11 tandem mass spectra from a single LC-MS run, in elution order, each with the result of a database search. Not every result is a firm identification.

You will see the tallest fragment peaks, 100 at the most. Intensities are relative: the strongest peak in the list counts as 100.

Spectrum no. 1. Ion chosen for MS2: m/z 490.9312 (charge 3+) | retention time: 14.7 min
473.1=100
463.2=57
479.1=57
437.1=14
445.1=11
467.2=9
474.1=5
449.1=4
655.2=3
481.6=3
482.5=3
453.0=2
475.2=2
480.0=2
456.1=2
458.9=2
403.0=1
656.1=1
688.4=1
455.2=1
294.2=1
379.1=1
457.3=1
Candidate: no reliable match
Observed mass: 1469.772 Da

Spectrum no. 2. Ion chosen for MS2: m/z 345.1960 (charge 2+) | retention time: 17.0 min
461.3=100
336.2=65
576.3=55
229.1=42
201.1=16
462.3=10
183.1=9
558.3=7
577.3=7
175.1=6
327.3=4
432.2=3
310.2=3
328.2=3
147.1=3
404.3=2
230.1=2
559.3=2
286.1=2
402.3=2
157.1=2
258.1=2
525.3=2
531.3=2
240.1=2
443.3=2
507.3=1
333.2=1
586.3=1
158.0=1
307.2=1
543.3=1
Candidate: LDGGTVK
Estimated probability: 75%
Observed mass: 688.377 Da
Peaks accounted for: 461.3 -> y5, 336.2 -> precursor-H2O^2+, 576.3 -> y6, 229.1 -> b2, 201.1 -> a2, 462.3 -> y5 isotope, 558.3 -> y6-H2O, 577.3 -> y6 isotope, 147.1 -> y1, 404.3 -> y4

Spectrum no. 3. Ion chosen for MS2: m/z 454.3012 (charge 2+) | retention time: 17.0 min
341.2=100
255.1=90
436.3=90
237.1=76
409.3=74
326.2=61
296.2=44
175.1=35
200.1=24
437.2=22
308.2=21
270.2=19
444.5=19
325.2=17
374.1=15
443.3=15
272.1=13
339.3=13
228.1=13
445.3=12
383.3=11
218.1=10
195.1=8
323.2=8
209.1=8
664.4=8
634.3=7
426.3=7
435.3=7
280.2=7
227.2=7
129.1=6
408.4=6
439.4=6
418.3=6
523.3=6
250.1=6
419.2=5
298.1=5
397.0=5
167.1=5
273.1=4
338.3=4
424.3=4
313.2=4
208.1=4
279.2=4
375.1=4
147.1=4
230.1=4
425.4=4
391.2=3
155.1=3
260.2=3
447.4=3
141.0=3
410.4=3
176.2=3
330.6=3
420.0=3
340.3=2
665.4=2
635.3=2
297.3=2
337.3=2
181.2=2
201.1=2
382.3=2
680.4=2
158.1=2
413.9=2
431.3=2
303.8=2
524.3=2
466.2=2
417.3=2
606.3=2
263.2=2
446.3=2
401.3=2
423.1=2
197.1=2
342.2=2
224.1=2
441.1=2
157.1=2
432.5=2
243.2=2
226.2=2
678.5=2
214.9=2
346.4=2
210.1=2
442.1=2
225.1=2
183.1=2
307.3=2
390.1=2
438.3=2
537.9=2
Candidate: no confident match
Observed mass: 906.588 Da

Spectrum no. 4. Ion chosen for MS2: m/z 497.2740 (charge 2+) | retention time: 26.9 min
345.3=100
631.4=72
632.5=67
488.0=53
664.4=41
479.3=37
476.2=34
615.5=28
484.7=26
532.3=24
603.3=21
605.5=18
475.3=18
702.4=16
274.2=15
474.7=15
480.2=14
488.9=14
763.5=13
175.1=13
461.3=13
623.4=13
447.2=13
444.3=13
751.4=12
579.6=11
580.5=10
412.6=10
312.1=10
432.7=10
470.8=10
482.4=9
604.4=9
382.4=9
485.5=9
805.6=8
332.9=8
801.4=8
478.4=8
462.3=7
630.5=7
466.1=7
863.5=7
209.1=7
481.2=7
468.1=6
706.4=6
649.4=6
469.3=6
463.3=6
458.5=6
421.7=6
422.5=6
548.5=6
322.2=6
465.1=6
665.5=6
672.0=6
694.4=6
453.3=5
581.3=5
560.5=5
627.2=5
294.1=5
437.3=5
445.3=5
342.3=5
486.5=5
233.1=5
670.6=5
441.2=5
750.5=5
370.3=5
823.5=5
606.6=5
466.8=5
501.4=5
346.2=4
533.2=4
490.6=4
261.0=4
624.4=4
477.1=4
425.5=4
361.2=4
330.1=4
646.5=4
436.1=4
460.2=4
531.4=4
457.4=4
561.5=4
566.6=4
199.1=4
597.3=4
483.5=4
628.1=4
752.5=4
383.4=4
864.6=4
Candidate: ETVYGVAVR
Estimated probability: 99%
Taxon: Mycobacterium tuberculosis
Observed mass: 992.533 Da
Peaks accounted for: 345.3 -> y3, 631.4 -> b6-H2O, 488.0 -> precursor-H2O^2+, 664.4 -> y6, 532.3 -> b5-H2O, 475.3 -> b4-H2O, 702.4 -> b7-H2O, 274.2 -> y2, 763.5 -> y7, 175.1 -> y1, 444.3 -> y4, 312.1 -> b3-H2O, 432.7 -> y8^2+, 382.4 -> y7^2+, 801.4 -> b8-H2O, 649.4 -> b6, 665.5 -> y6 isotope, 445.3 -> y4 isotope, 501.4 -> y5, 533.2 -> b5-H2O isotope, 330.1 -> b3

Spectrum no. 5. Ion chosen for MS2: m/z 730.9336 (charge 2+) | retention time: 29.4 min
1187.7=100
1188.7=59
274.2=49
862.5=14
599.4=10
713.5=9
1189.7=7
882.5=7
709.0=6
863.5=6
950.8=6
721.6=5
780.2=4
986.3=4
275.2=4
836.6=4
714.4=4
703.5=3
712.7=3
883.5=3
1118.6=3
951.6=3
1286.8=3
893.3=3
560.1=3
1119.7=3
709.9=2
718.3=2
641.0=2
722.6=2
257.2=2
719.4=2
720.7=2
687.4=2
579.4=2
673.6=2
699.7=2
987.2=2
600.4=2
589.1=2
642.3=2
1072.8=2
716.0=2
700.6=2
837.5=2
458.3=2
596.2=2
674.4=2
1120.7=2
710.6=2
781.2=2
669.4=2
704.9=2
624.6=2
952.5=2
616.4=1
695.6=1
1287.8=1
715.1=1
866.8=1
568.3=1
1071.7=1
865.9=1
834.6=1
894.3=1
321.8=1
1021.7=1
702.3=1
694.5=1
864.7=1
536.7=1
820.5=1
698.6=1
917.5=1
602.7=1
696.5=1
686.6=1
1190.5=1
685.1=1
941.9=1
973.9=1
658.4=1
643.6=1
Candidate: VILPRPGEPLDVR
Estimated probability: 85%
Taxon: Mycobacterium tuberculosis
Observed mass: 1459.853 Da
Peaks accounted for: 1187.7 -> b11, 1188.7 -> b11 isotope, 274.2 -> y2, 862.5 -> b8, 599.4 -> y5, 882.5 -> y8, 863.5 -> b8 isotope, 883.5 -> y8 isotope, 1118.6 -> y10-NH3, 1286.8 -> b12, 1119.7 -> y10-NH3 isotope, 257.2 -> y2-NH3, 579.4 -> b5, 600.4 -> y5 isotope, 1287.8 -> b12 isotope

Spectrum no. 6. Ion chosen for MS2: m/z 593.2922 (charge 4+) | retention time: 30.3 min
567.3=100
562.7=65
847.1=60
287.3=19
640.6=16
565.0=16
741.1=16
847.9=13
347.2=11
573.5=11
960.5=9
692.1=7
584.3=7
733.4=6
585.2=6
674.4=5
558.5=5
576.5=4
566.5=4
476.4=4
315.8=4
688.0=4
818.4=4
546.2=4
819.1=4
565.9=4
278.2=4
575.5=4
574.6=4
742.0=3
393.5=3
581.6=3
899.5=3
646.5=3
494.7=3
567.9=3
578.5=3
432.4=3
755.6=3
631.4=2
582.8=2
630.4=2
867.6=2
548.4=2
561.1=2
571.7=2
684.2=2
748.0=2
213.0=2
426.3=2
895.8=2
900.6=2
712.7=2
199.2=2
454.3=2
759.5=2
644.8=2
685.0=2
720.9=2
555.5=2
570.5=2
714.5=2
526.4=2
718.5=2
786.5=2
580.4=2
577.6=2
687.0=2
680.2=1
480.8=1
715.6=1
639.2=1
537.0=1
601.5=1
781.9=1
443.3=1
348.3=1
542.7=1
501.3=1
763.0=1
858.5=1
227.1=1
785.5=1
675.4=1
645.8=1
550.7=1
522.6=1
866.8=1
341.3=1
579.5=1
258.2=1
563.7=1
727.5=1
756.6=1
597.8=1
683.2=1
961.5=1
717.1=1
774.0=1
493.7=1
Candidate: unknown
Observed mass: 2369.140 Da

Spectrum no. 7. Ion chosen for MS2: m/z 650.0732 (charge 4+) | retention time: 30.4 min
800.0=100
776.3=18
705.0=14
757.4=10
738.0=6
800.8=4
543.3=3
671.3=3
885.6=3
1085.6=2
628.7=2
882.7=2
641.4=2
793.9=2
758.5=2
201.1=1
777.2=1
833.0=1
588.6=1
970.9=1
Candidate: SLADVTASAEYDKEAADLSDEKLR
Estimated probability: 90%
Taxon: Mycobacterium tuberculosis
Observed mass: 2596.264 Da
Peaks accounted for: 800.0 -> y22^3+, 776.3 -> b15^2+ or y21^3+, 705.0 -> y19^3+, 738.0 -> y20^3+, 671.3 -> y18^3+, 201.1 -> b2

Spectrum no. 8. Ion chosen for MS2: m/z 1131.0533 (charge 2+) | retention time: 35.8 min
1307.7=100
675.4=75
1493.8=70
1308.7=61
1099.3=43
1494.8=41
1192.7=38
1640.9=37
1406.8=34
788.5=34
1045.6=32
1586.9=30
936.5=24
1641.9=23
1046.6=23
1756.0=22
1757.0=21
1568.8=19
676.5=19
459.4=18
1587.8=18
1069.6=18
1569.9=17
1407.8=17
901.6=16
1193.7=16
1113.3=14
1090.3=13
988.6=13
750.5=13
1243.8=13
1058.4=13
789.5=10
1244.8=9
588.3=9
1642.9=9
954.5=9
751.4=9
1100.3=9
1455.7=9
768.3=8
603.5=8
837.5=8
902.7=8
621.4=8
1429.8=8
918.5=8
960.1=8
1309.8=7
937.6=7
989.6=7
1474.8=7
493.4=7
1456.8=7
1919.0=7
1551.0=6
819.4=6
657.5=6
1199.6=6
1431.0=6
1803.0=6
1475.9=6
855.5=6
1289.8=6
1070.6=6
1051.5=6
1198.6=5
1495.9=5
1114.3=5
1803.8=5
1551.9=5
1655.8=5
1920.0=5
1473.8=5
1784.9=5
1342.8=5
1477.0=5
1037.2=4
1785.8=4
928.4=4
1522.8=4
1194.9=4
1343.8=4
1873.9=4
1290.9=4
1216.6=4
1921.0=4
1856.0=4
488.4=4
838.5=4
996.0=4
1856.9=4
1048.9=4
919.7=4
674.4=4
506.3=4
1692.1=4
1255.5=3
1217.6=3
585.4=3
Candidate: LGTAYDFSVDM(ox)GSLISEAQLK
Estimated probability: 99%
Taxon: Mycobacterium tuberculosis
Observed mass: 2260.092 Da
Peaks accounted for: 1307.7 -> y12, 675.4 -> y6, 1493.8 -> y14, 1308.7 -> y12 isotope, 1494.8 -> y14 isotope, 1192.7 -> y11, 1640.9 -> y15, 1406.8 -> y13, 788.5 -> y7, 1045.6 -> y10, 1586.9 -> b15, 936.5 -> b9-H2O, 1641.9 -> y15 isotope, 1046.6 -> y10 isotope, 1756.0 -> y16, 1757.0 -> y16 isotope, 1568.8 -> b15-H2O, 676.5 -> y6 isotope, 459.4 -> y4, 1587.8 -> b15 isotope, 1069.6 -> b10, 1569.9 -> b15-H2O isotope, 1407.8 -> y13 isotope, 901.6 -> y8, 1193.7 -> y11 isotope, 988.6 -> y9, 750.5 -> b7-H2O, 789.5 -> y7 isotope, 588.3 -> y5, 954.5 -> b9, 1455.7 -> b14-H2O, 768.3 -> b7, 603.5 -> b6-H2O, 837.5 -> b8-H2O, 902.7 -> y8 isotope, 621.4 -> b6, 960.1 -> y17^2+, 937.6 -> b9-H2O isotope, 989.6 -> y9 isotope, 1456.8 -> b14-H2O isotope, 1919.0 -> y17, 657.5 -> y6-H2O, 1199.6 -> b11-NH3, 1803.0 -> b17, 855.5 -> b8, 1289.8 -> y12-H2O, 1070.6 -> b10 isotope, 1051.5 -> b10-H2O, 1198.6 -> b11-H2O, 1803.8 -> b17 isotope, 1655.8 -> b16-H2O, 1920.0 -> y17 isotope, 1473.8 -> b14, 1784.9 -> b17-H2O, 1785.8 -> b17-H2O isotope, 1873.9 -> b18, 1290.9 -> y12-H2O isotope, 1216.6 -> b11, 1856.0 -> b18-H2O, 488.4 -> b5-H2O, 838.5 -> b8-H2O isotope, 1856.9 -> b18-H2O isotope, 506.3 -> b5, 1255.5 -> b12-H2O, 1217.6 -> b11 isotope

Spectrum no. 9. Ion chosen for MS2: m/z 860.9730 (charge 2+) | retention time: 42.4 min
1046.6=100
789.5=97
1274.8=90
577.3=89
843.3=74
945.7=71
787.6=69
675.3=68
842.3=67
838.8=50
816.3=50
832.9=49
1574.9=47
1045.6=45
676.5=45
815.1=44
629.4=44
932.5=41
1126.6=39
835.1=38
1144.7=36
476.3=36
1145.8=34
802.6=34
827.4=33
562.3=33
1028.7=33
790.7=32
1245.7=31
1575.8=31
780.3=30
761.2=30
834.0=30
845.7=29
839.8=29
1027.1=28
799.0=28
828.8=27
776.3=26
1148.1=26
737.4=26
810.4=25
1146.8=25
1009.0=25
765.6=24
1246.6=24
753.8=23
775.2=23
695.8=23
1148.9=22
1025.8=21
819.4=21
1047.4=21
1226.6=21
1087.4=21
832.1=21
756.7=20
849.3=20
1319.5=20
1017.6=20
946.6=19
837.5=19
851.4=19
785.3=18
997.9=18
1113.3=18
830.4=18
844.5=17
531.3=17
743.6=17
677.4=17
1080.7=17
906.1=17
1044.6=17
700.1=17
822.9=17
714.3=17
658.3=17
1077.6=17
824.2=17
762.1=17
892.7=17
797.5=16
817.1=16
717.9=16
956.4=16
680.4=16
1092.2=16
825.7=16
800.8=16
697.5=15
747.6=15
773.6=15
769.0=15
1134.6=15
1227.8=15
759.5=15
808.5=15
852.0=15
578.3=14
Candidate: unassigned
Observed mass: 1719.931 Da

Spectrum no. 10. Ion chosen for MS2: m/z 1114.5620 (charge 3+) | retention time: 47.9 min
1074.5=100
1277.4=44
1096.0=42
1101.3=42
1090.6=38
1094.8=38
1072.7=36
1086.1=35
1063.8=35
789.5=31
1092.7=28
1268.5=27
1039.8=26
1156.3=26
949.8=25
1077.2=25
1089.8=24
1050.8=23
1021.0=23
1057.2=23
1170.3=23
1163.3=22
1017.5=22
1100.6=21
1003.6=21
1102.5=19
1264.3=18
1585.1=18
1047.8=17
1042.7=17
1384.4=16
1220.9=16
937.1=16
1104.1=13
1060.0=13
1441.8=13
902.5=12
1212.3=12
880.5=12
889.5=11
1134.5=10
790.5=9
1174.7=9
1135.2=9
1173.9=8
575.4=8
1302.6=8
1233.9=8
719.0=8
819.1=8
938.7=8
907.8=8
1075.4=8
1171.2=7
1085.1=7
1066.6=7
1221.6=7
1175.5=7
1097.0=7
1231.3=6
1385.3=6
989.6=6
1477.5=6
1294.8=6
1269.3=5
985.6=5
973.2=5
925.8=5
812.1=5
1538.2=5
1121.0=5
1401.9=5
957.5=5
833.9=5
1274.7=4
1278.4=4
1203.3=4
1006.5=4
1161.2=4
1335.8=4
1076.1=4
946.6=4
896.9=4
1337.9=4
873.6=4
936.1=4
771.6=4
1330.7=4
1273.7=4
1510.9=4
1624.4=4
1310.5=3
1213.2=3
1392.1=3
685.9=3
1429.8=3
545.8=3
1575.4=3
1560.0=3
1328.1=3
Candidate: VLHQNPAVADPMGAAFDYAAEVATIDVDALTR
Estimated probability: 90%
Taxon: Mycobacterium tuberculosis
Observed mass: 3340.664 Da
Peaks accounted for: 1074.5 -> y10, 1277.4 -> b25^2+, 789.5 -> y7, 949.8 -> b18^2+, 1170.3 -> b23^2+, 1100.6 -> y21^2+, 1003.6 -> y9, 1384.4 -> b27^2+, 1220.9 -> b24^2+, 1441.8 -> b28^2+, 902.5 -> y8, 1134.5 -> b22^2+, 790.5 -> y7 isotope, 1173.9 -> y11, 575.4 -> y5, 1302.6 -> y12, 1075.4 -> y10 isotope, 1085.1 -> b21^2+, 1477.5 -> b29^2+, 1401.9 -> b14, 1006.5 -> y19^2+, 1330.7 -> b13, 1273.7 -> b12

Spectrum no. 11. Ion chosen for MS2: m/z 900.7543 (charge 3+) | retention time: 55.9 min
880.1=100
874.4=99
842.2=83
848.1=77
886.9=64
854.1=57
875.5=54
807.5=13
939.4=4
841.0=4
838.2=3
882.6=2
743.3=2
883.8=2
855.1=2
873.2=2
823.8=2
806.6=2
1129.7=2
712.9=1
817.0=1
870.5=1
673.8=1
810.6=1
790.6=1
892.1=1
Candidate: no reliable match
Observed mass: 2699.241 Da

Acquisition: organism=Mycobacterium tuberculosis variant bovis BCG. Proteolysis: trypsin. Source instrument: LTQ Orbitrap Velos Pro. Fragment tolerance: 0.5 m/z.